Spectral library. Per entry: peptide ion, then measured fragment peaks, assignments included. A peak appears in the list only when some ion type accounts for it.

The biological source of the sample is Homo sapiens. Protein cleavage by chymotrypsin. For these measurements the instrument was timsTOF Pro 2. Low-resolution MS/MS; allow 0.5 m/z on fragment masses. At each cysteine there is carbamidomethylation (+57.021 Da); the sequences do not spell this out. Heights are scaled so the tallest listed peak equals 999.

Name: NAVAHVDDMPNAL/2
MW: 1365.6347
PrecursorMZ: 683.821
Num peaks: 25
285.19 62 b3
356.22 24 b4
397.24 182 y4-NH3
398.24 44 y4-NH3 M+1
414.26 387 y4
415.26 55 y4 M+1
493.28 78 b5
525.76 135 b10²⁺
545.29 25 y5
582.78 388 b11²⁺
592.34 108 b6
593.35 29 b6 M+1
674.84 33 p-H2O²⁺
707.36 59 b7
822.38 348 b8
823.39 124 b8 M+1
925.42 78 a9
935.40 20 b9-H2O
936.39 54 b9-NH3
953.41 999 b9
954.41 538 b9 M+1
1082.47 32 y10
1164.49 85 b11
1165.50 27 b11 M+1
1235.52 27 b12
Match confidence: high, 99%

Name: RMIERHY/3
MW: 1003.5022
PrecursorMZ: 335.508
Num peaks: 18
260.19 229 a2
288.18 338 b2
329.86 139 p-H2O³⁺
343.72 723 b5²⁺
359.22 118 y5²⁺
373.27 376 a3
401.26 536 b3
412.25 517 b6²⁺
458.25 138 y3-NH3
475.27 449 y3
512.29 120 b4-H2O
530.30 749 b4
531.30 247 b4 M+1
604.31 999 y4
686.39 630 b5
687.39 247 b5 M+1
717.38 776 y5
848.42 273 y6
Match confidence: high, 99%

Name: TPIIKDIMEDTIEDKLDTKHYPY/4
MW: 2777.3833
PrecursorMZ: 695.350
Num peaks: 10
442.22 611 y3
521.35 786 b9²⁺
579.00 860 y4
667.93 204 b6
704.86 527 y11²⁺
761.41 111 y12²⁺
811.91 629 y13²⁺
869.42 647 y14²⁺
933.94 999 y15²⁺
1036.50 527 b18²⁺ or y8
Match confidence: high, 99%

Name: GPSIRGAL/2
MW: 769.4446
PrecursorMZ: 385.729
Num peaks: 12
357.25 121 y7²⁺
399.27 45 y4-NH3
416.29 64 y4
511.32 25 b5
529.37 179 y5
530.37 59 y5 M+1
598.39 45 y6-H2O
611.38 56 a7
616.40 999 y6
617.40 305 y6 M+1
639.38 66 b7
640.38 15 b7 M+1
Match confidence: high, 99%

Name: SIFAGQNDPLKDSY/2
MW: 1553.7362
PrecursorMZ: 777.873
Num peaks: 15
419.25 215 b4
512.26 361 y4
587.30 173 b6-NH3
677.83 770 y12²⁺
704.38 158 y6-H2O
722.38 999 y6
768.88 355 p-H2O²⁺
833.39 323 b8
834.39 197 b8 M+1
837.40 165 y7
1079.50 140 y9
1136.51 407 y10
1137.51 284 y10 M+1
1171.58 127 b11
1354.60 142 y12
Match confidence: high, 99%